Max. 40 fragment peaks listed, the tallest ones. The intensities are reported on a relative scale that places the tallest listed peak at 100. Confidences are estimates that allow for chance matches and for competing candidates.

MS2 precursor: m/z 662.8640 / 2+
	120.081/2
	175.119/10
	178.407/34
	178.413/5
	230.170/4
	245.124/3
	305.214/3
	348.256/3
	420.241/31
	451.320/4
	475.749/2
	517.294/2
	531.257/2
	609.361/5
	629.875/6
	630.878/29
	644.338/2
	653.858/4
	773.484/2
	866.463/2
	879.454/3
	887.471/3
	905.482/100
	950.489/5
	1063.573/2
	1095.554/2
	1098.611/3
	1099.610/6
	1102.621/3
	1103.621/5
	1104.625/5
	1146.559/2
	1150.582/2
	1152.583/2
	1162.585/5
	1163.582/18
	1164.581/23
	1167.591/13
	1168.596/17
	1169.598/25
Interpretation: (+304.21)-DPFSQALSR
Conf.: 0.99
PTMs: a TMTpro tag on the N-terminus | Chemical formula: C52[13C]7H94N14[15N]2O18 | Calculated monoisotopic mass: 1323.7108 Da | Error: +2.0 ppm | Explained intensity: 43% | Bond coverage: 6 of 8 | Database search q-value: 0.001 | Species: Homo sapiens | Neutral mass: 1323.713 Da
Assigned peaks: [(905.48, "y8"), (420.24, "b1"), (175.12, "y1"), (950.49, "b6"), (653.86, "precursor-H2O^2+"), (887.47, "y8-H2O"), (245.12, "y2-NH3"), (305.21, "whole tag"), (879.45, "b5"), (517.29, "b2"), (1063.57, "b7"), (120.08, "Imm-F"), (531.26, "int(PFSQA)"), (644.34, "y6-NH3")]

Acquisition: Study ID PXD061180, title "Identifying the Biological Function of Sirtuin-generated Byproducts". The specimen is from Homo sapiens. Conditions of this sample: strain: HCT116; material: cell lysate; extract: soluble fraction after 48-58 °C heat gradient; multiplexed treatments: water control, O-acetyl-ADP-ribose, ADP-ribose, nicotinamide, NAD, AMP (1 mM each). Digest: trypsin. Data were collected with HCD fragmentation on Orbitrap Fusion Lumos.